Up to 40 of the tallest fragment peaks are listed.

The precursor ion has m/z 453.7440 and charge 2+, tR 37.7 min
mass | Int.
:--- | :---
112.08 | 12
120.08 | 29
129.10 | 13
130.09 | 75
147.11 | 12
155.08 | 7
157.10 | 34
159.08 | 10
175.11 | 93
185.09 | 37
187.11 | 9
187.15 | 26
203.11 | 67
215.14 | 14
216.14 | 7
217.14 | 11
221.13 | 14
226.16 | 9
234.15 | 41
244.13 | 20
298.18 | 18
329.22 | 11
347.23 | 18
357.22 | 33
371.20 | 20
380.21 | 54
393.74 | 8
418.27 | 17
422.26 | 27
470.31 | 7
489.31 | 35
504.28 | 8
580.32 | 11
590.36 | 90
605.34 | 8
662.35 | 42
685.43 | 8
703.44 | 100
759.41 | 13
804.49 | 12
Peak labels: 504.28 = y4+, 605.34 = y5+ +T, 662.35 = y6+ +G, 759.41 = y7+ +P, 380.21 = y7++, 244.13 = y4-NH3++, 371.20 = y7-H2O++, 217.14 = a2+, 120.08 = immonium F
Proposed peptides:
  FPGTTLDR | 0.99
Modified residues: none
Formula: C40H63N11O13
Monoisotopic mass: 905.4607 Da
Mass error: +14.1 ppm
Bonds covered: 4 of 7
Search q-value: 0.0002
Order not shown by the fragments: T5-R8
Likely co-fragmented peptide: TTLTAAISK, charge 2, m/z 453.27; its peaks: 147.11 = y1+, 203.11 = b2+, 234.15 = y2+, 347.23 = y3+, 418.27 = y4+, 489.31 = y5+, 590.36 = y6+, 703.44 = y7+, 804.49 = y8+

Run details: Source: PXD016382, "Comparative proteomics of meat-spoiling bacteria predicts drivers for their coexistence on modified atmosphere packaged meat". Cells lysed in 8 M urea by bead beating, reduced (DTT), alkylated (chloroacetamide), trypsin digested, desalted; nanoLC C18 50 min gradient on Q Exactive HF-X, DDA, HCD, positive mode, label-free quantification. Conditions of this sample: material: bacterial cells; medium: meat simulation medium; time: exponential growth phase. Proteolytic enzyme: trypsin. Recorded with HCD fragmentation (instrument: Q Exactive HF-X).